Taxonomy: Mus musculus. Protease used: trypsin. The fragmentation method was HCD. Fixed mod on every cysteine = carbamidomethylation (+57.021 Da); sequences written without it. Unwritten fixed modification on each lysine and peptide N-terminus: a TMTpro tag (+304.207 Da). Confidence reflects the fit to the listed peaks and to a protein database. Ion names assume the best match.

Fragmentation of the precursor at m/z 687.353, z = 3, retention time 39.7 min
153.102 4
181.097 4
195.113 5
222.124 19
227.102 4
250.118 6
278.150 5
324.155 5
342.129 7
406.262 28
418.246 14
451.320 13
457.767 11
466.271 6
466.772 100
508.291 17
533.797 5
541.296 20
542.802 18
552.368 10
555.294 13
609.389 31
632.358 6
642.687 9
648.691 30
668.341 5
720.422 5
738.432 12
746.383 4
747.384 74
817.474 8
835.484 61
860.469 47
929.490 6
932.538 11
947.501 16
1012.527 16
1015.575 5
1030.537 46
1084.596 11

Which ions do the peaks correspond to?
{"y6^2": 466.772, "b4": 747.384, "y5": 835.484, "b5": 860.469, "b7-H3PO4": 1030.537, "y3": 609.389, "b1": 406.262, "y7-H3PO4^2": 508.291, "b6": 947.501, "y5^2": 418.246, "y1": 451.320, "y4": 738.432, "y6": 932.538, "y6-H2O^2": 457.767, "y2": 552.368, "y5-H2O": 817.474, "internal-PED": 342.129, "b3": 632.358, "b6-H2O": 929.490, "y4-H2O": 720.422, "internal-PPE": 324.155, "internal-PP": 195.113, "y7-H3PO4": 1015.575, "internal-PE": 227.102}

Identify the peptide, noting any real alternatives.
TPEDIST[+79.9663]PPEGTK
Est. probability: 0.98

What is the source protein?
Ankyrin-2 (Ank2, Q8C8R3), residues 3739 to 3751.

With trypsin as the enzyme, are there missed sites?
Zero.

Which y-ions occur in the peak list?
y1, y2, y3, y4, y5 and y6.